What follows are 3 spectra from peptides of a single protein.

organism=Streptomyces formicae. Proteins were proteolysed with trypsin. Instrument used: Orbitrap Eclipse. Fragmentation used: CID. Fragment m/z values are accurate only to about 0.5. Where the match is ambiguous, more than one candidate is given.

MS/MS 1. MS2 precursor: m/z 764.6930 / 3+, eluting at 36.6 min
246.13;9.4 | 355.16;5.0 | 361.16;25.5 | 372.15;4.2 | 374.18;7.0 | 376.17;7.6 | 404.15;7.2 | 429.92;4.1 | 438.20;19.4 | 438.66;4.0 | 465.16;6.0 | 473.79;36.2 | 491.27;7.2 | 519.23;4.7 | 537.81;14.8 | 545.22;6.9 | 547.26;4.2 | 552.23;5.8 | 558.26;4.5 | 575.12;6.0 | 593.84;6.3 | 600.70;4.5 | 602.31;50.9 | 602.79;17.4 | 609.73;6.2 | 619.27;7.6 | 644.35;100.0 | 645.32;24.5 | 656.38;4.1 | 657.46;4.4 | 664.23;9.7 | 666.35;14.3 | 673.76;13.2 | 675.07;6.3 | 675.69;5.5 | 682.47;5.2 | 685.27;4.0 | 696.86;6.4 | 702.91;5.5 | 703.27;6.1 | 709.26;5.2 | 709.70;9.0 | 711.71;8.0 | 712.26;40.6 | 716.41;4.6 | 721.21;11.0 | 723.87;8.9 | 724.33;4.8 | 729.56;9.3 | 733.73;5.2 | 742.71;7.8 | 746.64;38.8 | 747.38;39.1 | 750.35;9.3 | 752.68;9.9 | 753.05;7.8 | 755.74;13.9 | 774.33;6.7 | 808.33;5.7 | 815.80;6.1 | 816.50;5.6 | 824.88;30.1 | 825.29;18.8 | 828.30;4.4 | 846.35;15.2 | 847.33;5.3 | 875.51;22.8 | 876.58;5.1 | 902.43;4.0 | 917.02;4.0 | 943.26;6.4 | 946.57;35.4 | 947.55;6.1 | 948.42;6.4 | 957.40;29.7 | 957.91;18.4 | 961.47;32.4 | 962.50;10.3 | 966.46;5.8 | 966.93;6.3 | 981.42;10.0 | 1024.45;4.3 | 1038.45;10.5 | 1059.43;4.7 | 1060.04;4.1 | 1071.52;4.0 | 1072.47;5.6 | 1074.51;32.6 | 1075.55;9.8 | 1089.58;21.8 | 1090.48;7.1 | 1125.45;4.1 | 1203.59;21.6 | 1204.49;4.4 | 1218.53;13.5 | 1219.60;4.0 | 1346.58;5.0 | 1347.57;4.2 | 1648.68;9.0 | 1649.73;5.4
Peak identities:
246.13	y2 +AR
361.16	y3 +D
547.26	y5 +SV
644.35	y6 +P
846.35	y8 +SD
961.47	y9 +D
1089.58	y10 +Q
545.22	y10^2
1218.53	y11 +E
609.73	y11^2
1346.58	y12 +Q
673.76	y12^2
709.70	y13^2 +A
376.17	b1 +(tmtpro)-A
491.27	b2 +D
619.27	b3 +Q
747.38	b4 +Q
875.51	b5 +Q
438.20	b5^2
946.57	b6 +A
473.79	b6^2
1074.51	b7 +Q
537.81	b7^2
1203.59	b8 +E
666.35	b9^2 +Q
723.87	b10^2 +D
1648.68	b12 +SD
824.88	b12^2
917.02	b14^2 +PS
966.46	b15^2 +V
1071.52	y10-H2O
1072.47	y10-NH3
957.40	b15-H2O^2
602.31	b3-NH3 or b8^2
645.32	y6 M+1
847.33	y8 M+1
876.58	b5 M+1
947.55	b6 M+1
962.50	y9 M+1
1075.55	b7 M+1
1090.48	y10 M+1
1204.49	b8 M+1
1219.60	y11 M+1
1347.57	y12 M+1
1649.73	b12 M+1
Top hit: (tmtpro)-ADQQQAQEQDSDPSVDAR [0.99]

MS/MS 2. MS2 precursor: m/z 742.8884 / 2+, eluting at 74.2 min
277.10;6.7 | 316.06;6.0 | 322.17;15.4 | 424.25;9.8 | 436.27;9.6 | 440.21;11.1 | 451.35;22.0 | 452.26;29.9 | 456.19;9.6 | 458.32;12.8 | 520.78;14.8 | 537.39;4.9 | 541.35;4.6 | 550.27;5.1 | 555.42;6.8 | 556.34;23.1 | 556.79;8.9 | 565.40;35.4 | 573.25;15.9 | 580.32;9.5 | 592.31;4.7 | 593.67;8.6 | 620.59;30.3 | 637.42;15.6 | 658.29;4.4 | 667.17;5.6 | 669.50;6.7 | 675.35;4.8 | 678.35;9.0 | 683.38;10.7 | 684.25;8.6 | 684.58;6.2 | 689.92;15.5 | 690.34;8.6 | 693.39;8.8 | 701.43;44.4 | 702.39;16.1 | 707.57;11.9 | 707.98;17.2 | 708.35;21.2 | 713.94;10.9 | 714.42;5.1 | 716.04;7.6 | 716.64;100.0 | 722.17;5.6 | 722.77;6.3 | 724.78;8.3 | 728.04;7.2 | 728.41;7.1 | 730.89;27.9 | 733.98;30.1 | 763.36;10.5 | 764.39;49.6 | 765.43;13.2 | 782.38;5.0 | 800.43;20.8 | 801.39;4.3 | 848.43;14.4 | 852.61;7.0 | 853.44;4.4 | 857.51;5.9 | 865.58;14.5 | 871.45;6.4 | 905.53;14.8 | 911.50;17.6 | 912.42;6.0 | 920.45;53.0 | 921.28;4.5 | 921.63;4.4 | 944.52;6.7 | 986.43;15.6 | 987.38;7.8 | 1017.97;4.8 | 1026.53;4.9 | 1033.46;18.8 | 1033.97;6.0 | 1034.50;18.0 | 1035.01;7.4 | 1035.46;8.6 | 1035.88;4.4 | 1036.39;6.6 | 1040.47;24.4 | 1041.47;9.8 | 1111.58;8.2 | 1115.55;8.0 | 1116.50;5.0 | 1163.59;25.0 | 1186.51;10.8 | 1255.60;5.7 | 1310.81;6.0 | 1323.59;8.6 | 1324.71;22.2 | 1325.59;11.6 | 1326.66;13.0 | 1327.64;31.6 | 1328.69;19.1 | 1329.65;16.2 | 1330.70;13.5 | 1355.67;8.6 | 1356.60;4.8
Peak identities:
322.17	y2 +FR
451.35	y3 +E
580.32	y4 +E
920.45	y8
1033.46	y9 +L
452.26	b1 +(tmtpro)-F
565.40	b2 +L
905.53	b6
1163.59	b8 +EE
701.43	b4-H2O
424.25	a1
537.39	a2
733.98	precursor-H2O^2
702.39	b4-H2O M+1
921.28	y8 M+1
Top hit: (tmtpro)-FLPGGEEEFR [0.98]

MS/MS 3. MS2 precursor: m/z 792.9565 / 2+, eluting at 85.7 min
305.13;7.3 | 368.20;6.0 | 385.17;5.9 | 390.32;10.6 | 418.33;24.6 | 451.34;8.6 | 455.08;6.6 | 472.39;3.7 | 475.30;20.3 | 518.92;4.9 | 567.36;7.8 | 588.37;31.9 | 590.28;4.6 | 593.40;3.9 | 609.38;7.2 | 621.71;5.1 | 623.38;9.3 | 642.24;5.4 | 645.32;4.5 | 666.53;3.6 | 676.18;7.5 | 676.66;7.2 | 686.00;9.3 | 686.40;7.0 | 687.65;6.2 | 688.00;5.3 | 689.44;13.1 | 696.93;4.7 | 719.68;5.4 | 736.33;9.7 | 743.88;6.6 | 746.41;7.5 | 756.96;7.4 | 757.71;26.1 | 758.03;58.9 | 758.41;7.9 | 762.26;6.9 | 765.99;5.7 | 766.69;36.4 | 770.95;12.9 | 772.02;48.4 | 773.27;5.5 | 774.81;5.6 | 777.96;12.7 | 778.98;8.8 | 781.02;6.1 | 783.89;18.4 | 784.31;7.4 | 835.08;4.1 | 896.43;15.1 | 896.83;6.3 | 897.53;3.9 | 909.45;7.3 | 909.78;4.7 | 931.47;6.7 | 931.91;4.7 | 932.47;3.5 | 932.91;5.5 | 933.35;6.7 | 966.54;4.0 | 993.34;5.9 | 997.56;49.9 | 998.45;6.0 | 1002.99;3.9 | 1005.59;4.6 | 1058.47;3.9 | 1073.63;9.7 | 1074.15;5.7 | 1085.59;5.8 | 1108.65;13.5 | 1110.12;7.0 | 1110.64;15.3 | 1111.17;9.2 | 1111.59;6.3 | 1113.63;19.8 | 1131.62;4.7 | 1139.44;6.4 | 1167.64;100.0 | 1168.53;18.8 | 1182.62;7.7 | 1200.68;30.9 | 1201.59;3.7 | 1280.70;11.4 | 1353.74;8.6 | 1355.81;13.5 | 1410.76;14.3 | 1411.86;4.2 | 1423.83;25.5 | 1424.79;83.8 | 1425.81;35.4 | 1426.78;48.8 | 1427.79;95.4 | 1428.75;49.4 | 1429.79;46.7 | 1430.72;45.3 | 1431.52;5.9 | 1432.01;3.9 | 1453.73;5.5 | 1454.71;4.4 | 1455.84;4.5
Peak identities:
385.17	y3 +PLR
472.39	y4 +S
896.43	y8
997.56	y9 +T
1110.64	y10 +I
1167.64	y11 +G
418.33	b1 +(tmtpro)-L
475.30	b2 +G
588.37	b3 +I
689.44	b4 +T
746.41	b5 +G
966.54	b7 +YG
1113.63	b8 +F
1200.68	b9 +S
1410.76	b11 +PL
368.20	y3-NH3
1182.62	b9-H2O
390.32	a1
783.89	precursor-H2O^2
998.45	y9 M+1
1168.53	y11 M+1
1201.59	b9 M+1
1411.86	b11 M+1
Top hit: (tmtpro)-LGITGYGFSPLR [0.99]

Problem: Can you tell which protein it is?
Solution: Peptidase (KY5_6824, A0A291QJU0).

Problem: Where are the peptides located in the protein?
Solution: ADQQQAQEQDSDPSVDAR (2-19), FLPGGEEEFR (331-340), LGITGYGFSPLR (404-415).

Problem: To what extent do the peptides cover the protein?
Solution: The coverage comes to 40 of 452 residues, or 9%.